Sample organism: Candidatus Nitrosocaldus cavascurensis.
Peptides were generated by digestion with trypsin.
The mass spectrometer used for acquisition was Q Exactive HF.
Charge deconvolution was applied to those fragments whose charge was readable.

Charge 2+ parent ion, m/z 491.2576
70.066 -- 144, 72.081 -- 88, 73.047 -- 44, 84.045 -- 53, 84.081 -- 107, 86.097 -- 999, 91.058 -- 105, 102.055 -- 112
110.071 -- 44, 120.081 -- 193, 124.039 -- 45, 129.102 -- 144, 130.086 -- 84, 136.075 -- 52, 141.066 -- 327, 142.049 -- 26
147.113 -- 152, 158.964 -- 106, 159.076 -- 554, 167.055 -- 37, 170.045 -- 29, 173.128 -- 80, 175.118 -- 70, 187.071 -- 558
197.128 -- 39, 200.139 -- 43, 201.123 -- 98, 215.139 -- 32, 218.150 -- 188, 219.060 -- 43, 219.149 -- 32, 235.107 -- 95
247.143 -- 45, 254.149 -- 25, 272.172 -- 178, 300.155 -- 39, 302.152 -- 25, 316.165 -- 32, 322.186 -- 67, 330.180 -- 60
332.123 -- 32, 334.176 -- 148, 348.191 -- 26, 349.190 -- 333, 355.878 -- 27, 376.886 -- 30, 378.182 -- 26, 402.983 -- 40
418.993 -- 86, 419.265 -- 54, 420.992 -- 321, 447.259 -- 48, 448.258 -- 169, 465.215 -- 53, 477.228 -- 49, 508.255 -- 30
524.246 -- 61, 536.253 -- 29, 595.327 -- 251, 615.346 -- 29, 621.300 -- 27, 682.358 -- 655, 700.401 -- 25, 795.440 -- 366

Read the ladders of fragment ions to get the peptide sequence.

Charge 2+ and m/z 491.2576 put the neutral mass of the precursor at 980.501 Da.

y fragments, read from the C-terminus, starting with one water and one proton (19.018):
y1 147.113: +128.095 = K
y2 218.150: +71.037 = A
y3 349.190: +131.040 = M
y4 448.258: +99.068 = V
y5 595.327: +147.069 = F
y6 682.358: +87.031 = S
y7 795.440: +113.082 = L/I
Remaining mass between the last y ion and MH+: 186.07 = a gap that fits W, or A + D, or E + G (order open)

We read the b series from the N-terminus, starting from a proton (1.007):
b ion 187.071: +186.064 = a gap that fits W, or A + D, or E + G (order open)
b ion 300.155: +113.084 = L/I

What the steps support is [186.064 Da]LSFVMAK; they leave the rest open. I and L are not distinguished.

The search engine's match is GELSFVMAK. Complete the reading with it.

The gap of 186.064 is GE, calculated 186.064.
Its calculated mass is 980.500 Da, and the precursor gives 980.501.

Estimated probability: 99%
Annotated peaks: imm(L/I) = 86.097, y_6 = 682.358, b_2 = 187.071, a_2 = 159.076, y_7 = 795.440, y_3 = 349.190, y_5 = 595.327, imm(F) = 120.081, y_2 = 218.150, y_4 = 448.258, y_1 = 147.113, int. SFV = 334.176, y_1-H2O = 129.102, imm(E) = 102.055, imm(K-NH3) = 84.081, y_2-NH3 = 201.123, int. SF = 235.107, imm(V) = 72.081, y_1-NH3 = 130.086, int. LSF-H2O = 330.180, int. SFVM = 465.215, imm(E-H2O) = 84.045, int. LSFV = 447.259, int. FV = 247.143, y_2-H2O = 200.139, b_3 = 300.155, int. SFV-H2O = 316.165, int. FV-CO = 219.149, int. FVM = 378.182, int. LSF = 348.191, int. VMA = 302.152